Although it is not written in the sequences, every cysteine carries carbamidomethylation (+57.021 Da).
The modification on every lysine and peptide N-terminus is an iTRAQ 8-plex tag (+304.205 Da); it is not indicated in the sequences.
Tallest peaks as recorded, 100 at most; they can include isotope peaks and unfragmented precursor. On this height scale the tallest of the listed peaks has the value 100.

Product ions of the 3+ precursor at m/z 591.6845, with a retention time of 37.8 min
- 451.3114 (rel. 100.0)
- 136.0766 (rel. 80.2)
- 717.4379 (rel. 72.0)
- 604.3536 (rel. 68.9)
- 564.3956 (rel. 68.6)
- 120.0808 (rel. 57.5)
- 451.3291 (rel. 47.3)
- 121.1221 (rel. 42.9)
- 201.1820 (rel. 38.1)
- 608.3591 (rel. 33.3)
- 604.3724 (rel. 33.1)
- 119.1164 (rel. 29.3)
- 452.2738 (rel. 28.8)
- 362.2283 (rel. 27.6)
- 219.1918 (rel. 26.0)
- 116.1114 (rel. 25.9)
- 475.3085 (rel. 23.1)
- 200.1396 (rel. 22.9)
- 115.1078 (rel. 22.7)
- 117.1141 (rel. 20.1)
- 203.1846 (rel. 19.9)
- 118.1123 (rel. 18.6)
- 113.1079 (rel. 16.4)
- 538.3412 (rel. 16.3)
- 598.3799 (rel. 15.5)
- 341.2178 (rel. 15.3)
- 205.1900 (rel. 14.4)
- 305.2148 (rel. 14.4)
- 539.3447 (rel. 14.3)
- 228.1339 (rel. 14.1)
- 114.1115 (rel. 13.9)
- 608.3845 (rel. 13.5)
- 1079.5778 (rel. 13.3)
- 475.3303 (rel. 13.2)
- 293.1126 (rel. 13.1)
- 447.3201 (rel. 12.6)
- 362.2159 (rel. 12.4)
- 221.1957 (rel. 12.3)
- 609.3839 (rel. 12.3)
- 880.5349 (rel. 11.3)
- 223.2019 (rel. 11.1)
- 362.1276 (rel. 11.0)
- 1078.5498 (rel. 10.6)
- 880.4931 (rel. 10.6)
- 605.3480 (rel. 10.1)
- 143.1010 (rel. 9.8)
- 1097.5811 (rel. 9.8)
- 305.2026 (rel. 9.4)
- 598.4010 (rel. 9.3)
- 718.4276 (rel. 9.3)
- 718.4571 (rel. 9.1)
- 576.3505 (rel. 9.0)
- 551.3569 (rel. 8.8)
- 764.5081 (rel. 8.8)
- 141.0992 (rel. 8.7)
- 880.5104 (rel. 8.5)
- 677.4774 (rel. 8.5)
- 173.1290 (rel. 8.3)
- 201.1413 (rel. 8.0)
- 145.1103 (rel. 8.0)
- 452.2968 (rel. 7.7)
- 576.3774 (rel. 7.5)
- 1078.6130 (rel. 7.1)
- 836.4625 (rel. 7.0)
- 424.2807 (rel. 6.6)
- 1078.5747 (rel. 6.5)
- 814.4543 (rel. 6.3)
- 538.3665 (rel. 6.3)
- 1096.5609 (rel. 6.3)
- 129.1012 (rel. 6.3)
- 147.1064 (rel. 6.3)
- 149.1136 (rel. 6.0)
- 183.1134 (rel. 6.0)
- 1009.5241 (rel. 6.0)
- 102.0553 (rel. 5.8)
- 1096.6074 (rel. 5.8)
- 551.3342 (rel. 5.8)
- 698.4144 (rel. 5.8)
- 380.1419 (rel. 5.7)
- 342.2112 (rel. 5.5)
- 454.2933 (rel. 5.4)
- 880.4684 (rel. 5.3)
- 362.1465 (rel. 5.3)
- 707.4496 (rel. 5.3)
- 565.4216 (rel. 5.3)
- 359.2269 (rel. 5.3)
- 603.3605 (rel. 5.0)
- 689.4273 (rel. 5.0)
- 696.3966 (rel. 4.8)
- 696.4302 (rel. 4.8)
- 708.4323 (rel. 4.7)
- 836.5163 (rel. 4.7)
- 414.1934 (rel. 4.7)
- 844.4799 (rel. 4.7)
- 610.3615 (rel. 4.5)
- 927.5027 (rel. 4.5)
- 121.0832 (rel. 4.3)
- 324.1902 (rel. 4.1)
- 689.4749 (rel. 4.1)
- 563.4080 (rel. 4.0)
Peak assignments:
451.3114  y1 +K
564.3956  y2 +I
677.4774  y3 +I
764.5081  y4 +S
362.2283  b1 +G
475.3085  b2 +I
604.3536  b3 +E
717.4379  b4 +I
880.4931  b5 +Y
1096.5609  b7 +ES
576.3505  y7-H2O++
1078.5498  b7-H2O
447.3201  a2
362.1276  int(YES-H2O)
380.1419  int(YES)
136.0766  imm. Y
113.1079  reporter
114.1115  reporter
115.1078  reporter
116.1114  reporter
117.1141  reporter
118.1123  reporter
119.1164  reporter
121.1221  reporter
Sequence: GIEIYESIIK [99%]
Chemical formula: C68[13C]14H137N17[15N]2O23; Neutral mass: 1772.032 Da; Stretches of unproven order: none

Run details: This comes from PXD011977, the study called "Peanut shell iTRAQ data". Source organism: Arachis hypogaea. Conditions of this sample: run type: fraction series; material: shell; extract: high-pH reversed-phase peptide fraction; itraq channels: mixed treatment conditions. Enzyme used for proteolysis: trypsin. Source instrument: TripleTOF 5600.